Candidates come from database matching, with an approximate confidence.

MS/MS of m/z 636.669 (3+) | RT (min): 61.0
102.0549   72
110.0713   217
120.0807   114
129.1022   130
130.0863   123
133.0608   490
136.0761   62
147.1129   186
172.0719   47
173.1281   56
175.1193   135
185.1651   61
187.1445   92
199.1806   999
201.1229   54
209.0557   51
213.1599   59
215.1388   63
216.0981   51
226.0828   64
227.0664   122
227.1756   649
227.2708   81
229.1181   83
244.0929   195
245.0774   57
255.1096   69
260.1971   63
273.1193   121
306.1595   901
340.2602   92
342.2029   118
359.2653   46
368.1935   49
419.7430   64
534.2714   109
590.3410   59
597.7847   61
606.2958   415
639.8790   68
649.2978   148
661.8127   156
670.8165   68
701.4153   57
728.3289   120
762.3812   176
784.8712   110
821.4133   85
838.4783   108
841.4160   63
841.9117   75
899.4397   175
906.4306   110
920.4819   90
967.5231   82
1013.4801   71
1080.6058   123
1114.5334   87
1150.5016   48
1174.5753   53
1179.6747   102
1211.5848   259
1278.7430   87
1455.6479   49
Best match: LLLLDEPTNHLDLDMR, 99%
Mods: none; Formula: C83H138N22O27S; Share of listed intensity explained: 63%; Backbone bonds with an ion: 13 of 15; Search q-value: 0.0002; Precursor neutral mass: 1906.985 Da; Order taken from the database: L13-D14
Fragment matches: 175.12 is y1, 306.16 is y2, 534.27 is y4, 649.30 is y5, 762.38 is y6, 899.44 is y7, 1013.48 is y8, 1114.53 is y9, 1211.58 is y10, 606.30 is y10++, 670.82 is y11++, 1455.65 is y12, 728.33 is y12++, 784.87 is y13++, 841.42 is y14++, 227.18 is b2, 340.26 is b3, 597.78 is y10-NH3++, 661.81 is y11-H2O++, 199.18 is a2, 201.12 is internal LD-CO, 216.10 is internal TN, 227.07 is internal DE-H2O, 229.12 is internal LD, 245.08 is internal DE, 342.20 is internal LLD, 102.05 is imm. E, 110.07 is imm. H, 841.91 is y14++ iso1

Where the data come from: Proteolytic enzyme: trypsin. Fragmentation: HCD.